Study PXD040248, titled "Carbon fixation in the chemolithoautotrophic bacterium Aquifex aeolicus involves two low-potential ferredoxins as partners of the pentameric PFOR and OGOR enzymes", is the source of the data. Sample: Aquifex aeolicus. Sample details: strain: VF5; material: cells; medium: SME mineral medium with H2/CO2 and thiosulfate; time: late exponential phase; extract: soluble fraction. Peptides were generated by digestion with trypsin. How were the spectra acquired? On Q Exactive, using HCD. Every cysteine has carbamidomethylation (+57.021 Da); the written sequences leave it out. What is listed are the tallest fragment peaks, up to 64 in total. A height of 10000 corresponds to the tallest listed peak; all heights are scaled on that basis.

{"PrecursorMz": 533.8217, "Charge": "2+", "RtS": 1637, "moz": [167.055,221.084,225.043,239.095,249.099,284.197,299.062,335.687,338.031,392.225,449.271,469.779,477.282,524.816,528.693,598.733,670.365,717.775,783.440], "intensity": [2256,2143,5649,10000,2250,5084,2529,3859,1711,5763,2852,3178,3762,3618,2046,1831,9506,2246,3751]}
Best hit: LGLLHTERK
Estimated confidence: 0.90
Other contenders: nothing close
Modifications: none | Monoisotopic mass: 1065.6295 Da | Share of listed intensity explained: 48% | Backbone bonds with an ion: 3 of 8 | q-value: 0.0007 | Measured neutral mass: 1065.629 Da
Peak identities: b(3) at 284.20, y(5)++ at 335.69, y(6)++ at 392.23, y(8)++ at 477.28, precursor-H2O++ at 524.82, y(5) at 670.37, y(6) at 783.44